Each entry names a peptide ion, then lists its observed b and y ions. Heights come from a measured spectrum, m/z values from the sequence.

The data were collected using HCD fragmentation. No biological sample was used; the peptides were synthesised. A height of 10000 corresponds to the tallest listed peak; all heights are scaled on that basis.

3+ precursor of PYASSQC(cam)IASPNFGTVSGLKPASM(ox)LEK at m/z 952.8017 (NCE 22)
147.113 : 980 = y1 | 261.123 : 4119 = b2 | 276.155 : 1309 = y2 | 332.160 : 4883 = b3 | 419.193 : 2505 = b4 | 634.283 : 2603 = b6 | 791.397 : 6777 = y7 | 896.469 : 6982 = y17++ |
907.398 : 5288 = b8 | 919.492 : 1569 = y8 | 939.985 : 6602 = y18++ | 975.504 : 10000 = y19++ | 978.435 : 4822 = b9 | 1032.046 : 5591 = y20++ | 1065.467 : 3540 = b10 | 1112.061 : 2439 = y21++ |
1219.606 : 2186 = y23++ | 1263.122 : 3135 = y24++

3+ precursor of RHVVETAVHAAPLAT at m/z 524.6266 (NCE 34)
120.066 : 4604 = y1 | 191.103 : 1096 = y2 | 197.121 : 61 = b3++ | 246.656 : 138 = b4++ | 294.167 : 174 = b2 | 311.177 : 193 = b5++ | 361.701 : 293 = b6++ | 393.236 : 269 = b3 |
397.219 : 648 = b7++ | 401.239 : 136 = y4 | 446.754 : 335 = b8++ | 492.304 : 319 = b4 | 515.283 : 6963 = b9++ | 550.802 : 7769 = b10++ | 586.320 : 10000 = b11++ | 621.347 : 440 = b5 |
634.847 : 1272 = b12++ | 691.389 : 1516 = b13++ | 722.394 : 121 = b6 | 726.907 : 222 = b14++ | 793.432 : 1031 = b7 | 892.500 : 3738 = b8 | 1029.559 : 262 = b9 | 1100.596 : 234 = b10 |
1171.633 : 521 = b11

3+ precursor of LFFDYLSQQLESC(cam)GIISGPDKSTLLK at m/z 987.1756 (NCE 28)
147.113 : 851 = y1 | 260.197 : 1119 = y2 | 261.160 : 10000 = b2 | 373.281 : 463 = y3 | 408.228 : 1219 = b3 | 451.271 : 255 = y8++ | 474.329 : 352 = y4 | 479.782 : 468 = y9++ |
523.255 : 2668 = b4 | 561.361 : 740 = y5 | 579.840 : 847 = y11++ | 664.893 : 433 = y13++ | 686.318 : 2717 = b5 | 689.456 : 841 = y6 | 744.908 : 399 = y14++ | 788.424 : 1345 = y15++ |
799.403 : 1599 = b6 | 852.945 : 1593 = y16++ | 886.435 : 540 = b7 | 901.535 : 562 = y8 | 909.487 : 2242 = y17++ | 958.557 : 1436 = y9 | 973.517 : 2003 = y18++ | 1014.493 : 395 = b8 |
1037.546 : 1591 = y19++ | 1045.589 : 2534 = y10 | 1081.062 : 6738 = y20++ | 1137.604 : 2896 = y21++ | 1142.552 : 409 = b9 | 1158.673 : 1630 = y11 | 1219.136 : 1256 = y22++ | 1255.636 : 164 = b10 |
1271.757 : 143 = y12 | 1276.649 : 1333 = y23++ | 1328.778 : 588 = y13 | 1350.183 : 1389 = y24++ | 1350.665 : 7104 = b24++ | 1488.809 : 258 = y14 | 1575.841 : 469 = y15 | 1704.884 : 255 = y16 |
1817.968 : 106 = y17

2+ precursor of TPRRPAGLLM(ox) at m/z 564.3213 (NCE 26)
166.053 : 7437 = y1 | 199.108 : 355 = b2 | 279.137 : 2534 = y2 | 340.204 : 490 = b6++ | 355.209 : 600 = b3 | 425.256 : 828 = b8++ | 465.271 : 2037 = y8++ | 481.798 : 10000 = b9++ |
511.310 : 3037 = b4 | 513.797 : 2939 = y9++ | 617.333 : 2468 = y6 | 773.434 : 898 = y7

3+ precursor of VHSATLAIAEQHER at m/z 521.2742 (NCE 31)
175.119 : 1043 = y1 | 221.114 : 460 = y3++ | 237.135 : 5679 = b2 | 285.143 : 464 = y4++ | 304.162 : 776 = y2 | 305.171 : 153 = b6++ | 324.167 : 867 = b3 | 340.690 : 528 = b7++ |
349.664 : 772 = y5++ | 385.183 : 2467 = y6++ | 397.232 : 385 = b8++ | 441.220 : 2186 = y3 | 441.725 : 1203 = y7++ | 477.244 : 1121 = y8++ | 496.251 : 625 = b5 | 533.786 : 685 = y9++ |
569.279 : 2849 = y4 | 584.309 : 897 = y10++ | 609.336 : 2000 = b6 | 619.828 : 813 = y11++ | 663.344 : 4670 = y12++ | 680.373 : 5127 = b7 | 698.322 : 5181 = y5 | 731.873 : 447 = y13++ |
769.359 : 10000 = y6 | 793.457 : 1016 = b8 | 864.494 : 446 = b9 | 882.443 : 3411 = y7 | 953.480 : 2959 = y8 | 1066.564 : 453 = y9